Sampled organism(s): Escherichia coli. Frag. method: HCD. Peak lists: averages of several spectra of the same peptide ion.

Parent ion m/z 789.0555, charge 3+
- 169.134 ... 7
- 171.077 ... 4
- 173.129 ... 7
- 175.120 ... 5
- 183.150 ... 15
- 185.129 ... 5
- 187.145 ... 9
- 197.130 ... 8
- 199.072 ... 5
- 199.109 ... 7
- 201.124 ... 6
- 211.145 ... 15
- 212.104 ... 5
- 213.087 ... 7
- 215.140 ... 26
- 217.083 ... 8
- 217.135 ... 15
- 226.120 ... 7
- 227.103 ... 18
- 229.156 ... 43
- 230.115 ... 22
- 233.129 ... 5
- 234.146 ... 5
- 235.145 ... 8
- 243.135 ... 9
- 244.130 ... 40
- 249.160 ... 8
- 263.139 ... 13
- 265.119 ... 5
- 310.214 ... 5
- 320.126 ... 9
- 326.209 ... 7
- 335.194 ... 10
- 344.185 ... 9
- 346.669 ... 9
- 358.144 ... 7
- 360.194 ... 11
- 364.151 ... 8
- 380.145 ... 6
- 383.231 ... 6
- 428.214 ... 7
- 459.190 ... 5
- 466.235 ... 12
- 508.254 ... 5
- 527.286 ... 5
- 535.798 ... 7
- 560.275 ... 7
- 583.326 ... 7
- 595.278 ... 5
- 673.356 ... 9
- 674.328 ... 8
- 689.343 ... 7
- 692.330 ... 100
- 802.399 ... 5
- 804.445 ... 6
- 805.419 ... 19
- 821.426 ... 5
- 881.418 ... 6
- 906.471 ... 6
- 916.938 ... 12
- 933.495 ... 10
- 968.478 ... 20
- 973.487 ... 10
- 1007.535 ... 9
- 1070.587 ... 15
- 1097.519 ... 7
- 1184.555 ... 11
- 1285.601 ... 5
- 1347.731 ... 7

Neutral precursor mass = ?
First m/z − 1.00728, then × 3: 2364.145 Da.

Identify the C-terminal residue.
Residue: lysine (K).

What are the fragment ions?
y6+ 692.330, b2+ 215.140, y8+ 968.478, y7+ 805.419, y4+ 466.235, b3-H2O+ 360.194, y10+ 1184.555, y3+ 335.194, b8+ 933.495, b6-H2O+ 673.356, int MTS 320.126, y6++ 346.669, a2+ 187.145, b2-H2O+ 197.130, int YEA 364.151, y9+ 1097.519, b5-H2O+ 560.275, int PEM 358.144, int SEY 380.145, int PEMT 459.190, y2+ 234.146, y11+ 1285.601, y5+ 595.278

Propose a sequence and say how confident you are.
LTYEALLEFTSEYIPEMTSK
Match confidence: 0.99
Lower-ranked matches: none

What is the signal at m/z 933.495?
The signal at m/z 933.495 is annotated b8+: the first 8 residues (LTYEALLE), charge 1+.

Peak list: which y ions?
y2, y3, y4, y5, y6, y7, y8, y9, y10 and y11.

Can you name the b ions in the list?
b2 and b8.